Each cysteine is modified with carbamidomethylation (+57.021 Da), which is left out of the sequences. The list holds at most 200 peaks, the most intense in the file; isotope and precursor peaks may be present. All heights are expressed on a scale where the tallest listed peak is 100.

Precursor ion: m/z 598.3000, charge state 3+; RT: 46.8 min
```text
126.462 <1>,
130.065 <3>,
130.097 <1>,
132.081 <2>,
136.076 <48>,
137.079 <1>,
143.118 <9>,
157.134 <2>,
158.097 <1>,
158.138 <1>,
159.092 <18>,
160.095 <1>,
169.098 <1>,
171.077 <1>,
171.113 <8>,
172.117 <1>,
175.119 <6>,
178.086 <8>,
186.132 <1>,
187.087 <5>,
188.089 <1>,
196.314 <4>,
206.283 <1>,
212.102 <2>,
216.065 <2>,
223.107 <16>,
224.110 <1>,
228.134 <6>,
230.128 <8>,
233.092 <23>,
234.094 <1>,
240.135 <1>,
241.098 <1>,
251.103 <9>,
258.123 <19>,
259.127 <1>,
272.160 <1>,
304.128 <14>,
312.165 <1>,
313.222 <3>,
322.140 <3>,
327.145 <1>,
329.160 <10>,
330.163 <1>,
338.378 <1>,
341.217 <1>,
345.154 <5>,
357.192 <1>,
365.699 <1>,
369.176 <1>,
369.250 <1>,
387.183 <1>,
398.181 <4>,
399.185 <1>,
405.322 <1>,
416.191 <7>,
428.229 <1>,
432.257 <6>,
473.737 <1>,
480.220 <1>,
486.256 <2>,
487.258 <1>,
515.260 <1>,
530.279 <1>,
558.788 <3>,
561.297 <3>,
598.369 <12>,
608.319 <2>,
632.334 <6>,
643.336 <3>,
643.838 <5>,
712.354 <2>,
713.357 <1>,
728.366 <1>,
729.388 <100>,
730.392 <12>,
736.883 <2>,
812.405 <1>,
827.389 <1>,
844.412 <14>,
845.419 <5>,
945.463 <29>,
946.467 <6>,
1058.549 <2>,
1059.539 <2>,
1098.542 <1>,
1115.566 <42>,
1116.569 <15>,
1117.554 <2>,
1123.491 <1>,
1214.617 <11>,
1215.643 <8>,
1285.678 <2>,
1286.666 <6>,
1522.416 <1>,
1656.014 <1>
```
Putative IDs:
#1 YSAWAVGLTDPAEKER, 99%
Modifications: none; Molecular formula: C80H121N21O26; Calculated mass: 1791.8792 Da; Mass error: -0.6 ppm; Cleavages seen: 13 of 15; Measured neutral mass: 1791.878 Da
Assigned peaks: 136.076 [immonium Y], 137.079 [immonium Y 13C], 143.118 [internal AV-CO], 159.092 [immonium W], 160.095 [immonium W 13C], 169.098 [internal PA], 171.113 [internal AV], 172.117 [internal AV 13C], 175.119 [y1], 223.107 [a2], 224.110 [a2 13C], 228.134 [internal AVG], 230.128 [internal AW-CO], 233.092 [b2-H2O], 234.094 [b2-H2O 13C], 251.103 [b2], 258.123 [internal AW], 259.127 [internal AW 13C], 272.160 [internal GLT], 304.128 [b3-H2O], 322.140 [b3], 327.145 [internal SAW-H2O], 329.160 [internal AWA], 330.163 [internal LTD], 341.217 [internal AVGL], 345.154 [internal SAW], 357.192 [internal WAV], 416.191 [internal SAWA], 428.229 [internal AWAV], 432.257 [y3], 561.297 [y4], 632.334 [y5], 643.336 [y12(2+)], 712.354 [y6-NH3], 713.357 [y6-NH3 13C], 729.388 [y6], 730.392 [y6 13C], 827.389 [y7-NH3], 844.412 [y7], 845.419 [y7 13C], 945.463 [y8], 946.467 [y8 13C], 1058.549 [y9], 1098.542 [y10-NH3], 1115.566 [y10], 1116.569 [y10 13C], 1214.617 [y11], 1285.678 [y12]

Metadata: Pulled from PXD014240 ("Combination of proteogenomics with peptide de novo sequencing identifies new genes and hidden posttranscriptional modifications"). The sample was prepared from Sordaria macrospora. The sample: strain: R19027 (wild type); genotype: wild type; genome: PRJNA391581; material: mycelium; time: 7 days; medium: BMM liquid medium; method: trypsin digestion, pH 8. Proteins were subjected to digestion with trypsin.